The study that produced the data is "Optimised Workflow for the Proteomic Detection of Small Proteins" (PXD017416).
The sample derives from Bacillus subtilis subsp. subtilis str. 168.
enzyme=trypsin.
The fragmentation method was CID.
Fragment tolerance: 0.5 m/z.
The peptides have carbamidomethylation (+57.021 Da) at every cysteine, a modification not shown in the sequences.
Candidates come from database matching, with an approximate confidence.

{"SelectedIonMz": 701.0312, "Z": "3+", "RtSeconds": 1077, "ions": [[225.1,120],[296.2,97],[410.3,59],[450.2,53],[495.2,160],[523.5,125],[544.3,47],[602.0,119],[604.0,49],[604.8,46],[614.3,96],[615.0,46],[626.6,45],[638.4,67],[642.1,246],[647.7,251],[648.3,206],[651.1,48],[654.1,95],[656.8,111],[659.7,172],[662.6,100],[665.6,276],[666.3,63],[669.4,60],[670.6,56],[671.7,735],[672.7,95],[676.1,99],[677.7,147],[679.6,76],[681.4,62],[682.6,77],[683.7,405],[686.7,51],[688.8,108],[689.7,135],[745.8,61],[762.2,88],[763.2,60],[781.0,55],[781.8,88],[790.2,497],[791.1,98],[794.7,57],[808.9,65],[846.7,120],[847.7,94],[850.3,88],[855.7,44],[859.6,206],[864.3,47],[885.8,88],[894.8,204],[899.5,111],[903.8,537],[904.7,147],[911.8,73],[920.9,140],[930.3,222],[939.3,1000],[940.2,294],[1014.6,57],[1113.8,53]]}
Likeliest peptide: SHANIGTIGHVDHGKTTLTAA
Assignment confidence: almost certain, 99%
Other contenders: none found
Monoisotopic mass: 2100.0712 Da | Mass error: +0.3 ppm | Explained intensity: 43% | From protein: Elongation factor Tu (tuf, P33166) | Cleavage: one end was not made by the enzyme
Peak labels: b2 = 225.1 | b3 = 296.2 | b4 = 410.3 | y9^2 = 450.2 | b10^2 or a5 = 495.2 | b11^2 = 544.3 | b12^2 = 602.0 | b18^3 = 614.3 | b20^3 = 671.7 | b7 = 681.4 | y16-H2O^2 = 781.0 | y16^2 = 790.2 | y17^2 = 846.7 | y9 = 899.5 | y18^2 = 903.8 | b18^2 = 920.9 | y19^2 = 939.3 | y10 = 1014.6